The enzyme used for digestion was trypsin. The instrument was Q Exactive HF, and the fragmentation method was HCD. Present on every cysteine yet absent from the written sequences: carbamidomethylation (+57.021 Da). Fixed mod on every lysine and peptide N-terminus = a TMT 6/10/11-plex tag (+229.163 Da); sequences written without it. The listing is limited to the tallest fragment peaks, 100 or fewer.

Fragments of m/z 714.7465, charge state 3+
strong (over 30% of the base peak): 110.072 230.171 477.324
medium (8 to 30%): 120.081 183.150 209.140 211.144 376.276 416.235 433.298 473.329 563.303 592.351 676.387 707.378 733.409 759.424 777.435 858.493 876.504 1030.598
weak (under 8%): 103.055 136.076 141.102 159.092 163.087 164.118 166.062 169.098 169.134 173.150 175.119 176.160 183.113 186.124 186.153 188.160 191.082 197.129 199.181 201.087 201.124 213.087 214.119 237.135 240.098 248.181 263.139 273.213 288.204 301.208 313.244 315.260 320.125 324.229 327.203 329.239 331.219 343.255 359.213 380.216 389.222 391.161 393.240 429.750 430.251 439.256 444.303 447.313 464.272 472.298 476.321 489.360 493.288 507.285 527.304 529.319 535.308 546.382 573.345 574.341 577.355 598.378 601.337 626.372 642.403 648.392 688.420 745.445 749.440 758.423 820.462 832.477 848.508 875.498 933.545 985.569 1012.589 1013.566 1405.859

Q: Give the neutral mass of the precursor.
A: Mass (neutral) 2141.218 Da, computed as (m/z − 1.00728) × 3.

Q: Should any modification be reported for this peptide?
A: None to report.

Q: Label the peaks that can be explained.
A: immonium H = 110.072, intact tag = 230.171, y(2) = 477.324, b(5)-H2O = 759.424, y(1) = 376.276, b(2) = 416.235, b(6) = 876.504, b(6)-H2O = 858.493, b(5) = 777.435, internal-PL-CO = 183.150, b(4) = 676.387, b(3) = 563.303, immonium F = 120.081, y(3) = 592.351, y(7) = 1030.598, internal-PL = 211.144, y(4) = 707.378, internal-VH-CO = 209.140, y(5) = 820.462, b(7)++ = 507.285, b(1) = 301.208, internal-VH = 237.135, a(4) = 648.392, a(6) = 848.508, y(6) = 933.545, internal-VP = 197.129, internal-TV-H2O = 183.113, a(3) = 535.308, a(5) = 749.440, internal-PLLD = 439.256, b(7) = 1013.566, internal-VP-CO = 169.134, internal-TV = 201.124, a(1) = 273.213, y(3)-H2O = 574.341, internal-PLL = 324.229, a(7) = 985.569, y(7)-H2O = 1012.589

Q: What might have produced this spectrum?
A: ADFLTVHVPLLDDTK
P(correct): 99%

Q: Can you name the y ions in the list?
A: y1, y2, y3, y4, y5, y6 and y7.

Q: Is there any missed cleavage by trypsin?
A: None were missed.

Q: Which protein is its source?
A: D-3-phosphoglycerate dehydrogenase (EMIHUDRAFT_465676, R1D022), residues 245 to 259 (not unique: other genes encoding it, 3).